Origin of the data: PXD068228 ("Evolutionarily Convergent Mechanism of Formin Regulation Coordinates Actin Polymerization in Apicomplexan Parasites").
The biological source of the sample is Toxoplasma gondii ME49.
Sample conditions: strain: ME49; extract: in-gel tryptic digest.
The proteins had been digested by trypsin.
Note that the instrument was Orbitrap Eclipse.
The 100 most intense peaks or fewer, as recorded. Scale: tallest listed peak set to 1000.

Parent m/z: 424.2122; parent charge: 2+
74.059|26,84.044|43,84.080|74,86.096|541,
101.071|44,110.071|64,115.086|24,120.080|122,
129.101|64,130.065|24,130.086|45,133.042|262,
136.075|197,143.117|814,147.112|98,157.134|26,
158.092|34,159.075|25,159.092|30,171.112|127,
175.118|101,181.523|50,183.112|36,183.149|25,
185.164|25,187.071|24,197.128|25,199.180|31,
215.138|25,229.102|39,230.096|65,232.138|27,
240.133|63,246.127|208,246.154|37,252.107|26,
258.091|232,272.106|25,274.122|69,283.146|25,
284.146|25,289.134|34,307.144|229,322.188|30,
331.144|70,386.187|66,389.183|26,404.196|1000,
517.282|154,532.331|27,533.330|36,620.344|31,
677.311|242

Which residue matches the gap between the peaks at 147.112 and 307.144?
The distance between the peaks is 160.032, which fits the residue mass of cysteine (C) with carbamidomethylation, 160.031.

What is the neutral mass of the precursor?
The calculation (m/z − 1.00728) × 2 returns 846.410 Da.

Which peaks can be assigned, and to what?
84.080 K-NH3 immonium, 86.096 L/I immonium, 129.101 y1-H2O, 130.086 y1-NH3, 133.042 C(cam) immonium, 143.117 a2, 147.112 y1, 171.112 b2, 230.096 PC[Carbamidomethyl]-CO internal, 246.127 LC[Carbamidomethyl]-CO internal, 258.091 PC[Carbamidomethyl] internal, 274.122 LC[Carbamidomethyl] internal, 289.134 y2-H2O, 307.144 y2, 331.144 b3, 386.187 y3-H2O, 404.196 y3, 517.282 y4, 677.311 y5

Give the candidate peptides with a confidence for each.
GLC[Carbamidomethyl]LPC[Carbamidomethyl]K, 95%

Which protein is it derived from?
C3H1-type domain-containing protein (TGME49_247450, A0A125YQ84), residues 1407 to 1413.

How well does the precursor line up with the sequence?
By calculation the m/z is 424.2119, which means an error of +0.8 ppm.

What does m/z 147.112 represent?
m/z 147.112 = y1; the last residue (K), charge 1+.

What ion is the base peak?
Ion y3 is the peak at m/z 404.196: the last 3 residues (PCK), charge 1+.